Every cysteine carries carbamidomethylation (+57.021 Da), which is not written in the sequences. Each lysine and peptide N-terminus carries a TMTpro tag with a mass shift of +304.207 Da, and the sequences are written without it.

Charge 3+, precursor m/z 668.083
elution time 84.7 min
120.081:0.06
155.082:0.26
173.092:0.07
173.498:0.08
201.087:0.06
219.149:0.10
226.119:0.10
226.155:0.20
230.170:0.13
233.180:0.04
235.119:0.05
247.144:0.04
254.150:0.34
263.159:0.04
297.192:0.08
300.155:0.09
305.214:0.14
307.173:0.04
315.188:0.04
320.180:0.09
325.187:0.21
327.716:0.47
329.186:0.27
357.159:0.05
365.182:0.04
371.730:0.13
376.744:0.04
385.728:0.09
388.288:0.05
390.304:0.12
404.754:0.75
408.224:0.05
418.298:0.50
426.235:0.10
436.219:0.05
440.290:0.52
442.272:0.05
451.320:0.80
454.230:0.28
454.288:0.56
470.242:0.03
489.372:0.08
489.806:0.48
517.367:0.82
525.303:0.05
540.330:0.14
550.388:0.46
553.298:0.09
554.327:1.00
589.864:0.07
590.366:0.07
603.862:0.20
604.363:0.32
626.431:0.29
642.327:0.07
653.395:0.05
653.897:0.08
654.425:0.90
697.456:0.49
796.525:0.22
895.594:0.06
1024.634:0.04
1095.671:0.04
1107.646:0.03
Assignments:
120.081 imm. F
155.082 int(PG)
173.092 int(AE-CO)
201.087 int(AE)
219.149 int(VF-CO)
235.119 int(HP)
247.144 int(VF)
254.150 int(PGV)
300.155 int(VAE)
305.214 tag ion
325.187 int(PGVA)
327.716 b3++
390.304 a1
404.754 b5++
418.298 b1
451.320 y1
454.230 int(PGVAE)
454.288 b6++
489.372 a2
489.806 b7++
517.367 b2
550.388 y2
553.298 int(PGVAEV)
554.327 b8++
603.862 b9++
626.431 a3
653.395 b10++
653.897 b10++ isotope
654.425 b3
697.456 y3
796.525 y4
895.594 y5
1024.634 y6
1095.671 y7
1107.646 b8
Leading candidate: LVHPGVAEVVFVK, probability 0.99
Cleavages seen: 11 of 12
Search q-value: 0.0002
Organism: Rattus norvegicus
Order not shown by the fragments: P4-G5

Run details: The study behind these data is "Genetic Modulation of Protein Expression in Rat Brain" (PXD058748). Derived from Rattus norvegicus. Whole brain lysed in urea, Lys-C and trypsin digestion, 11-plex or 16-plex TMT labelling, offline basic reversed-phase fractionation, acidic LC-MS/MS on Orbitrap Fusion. Conditions of this sample: material: whole brain. Protease used: trypsin. MS instrument: Orbitrap Fusion | fragmentation: HCD.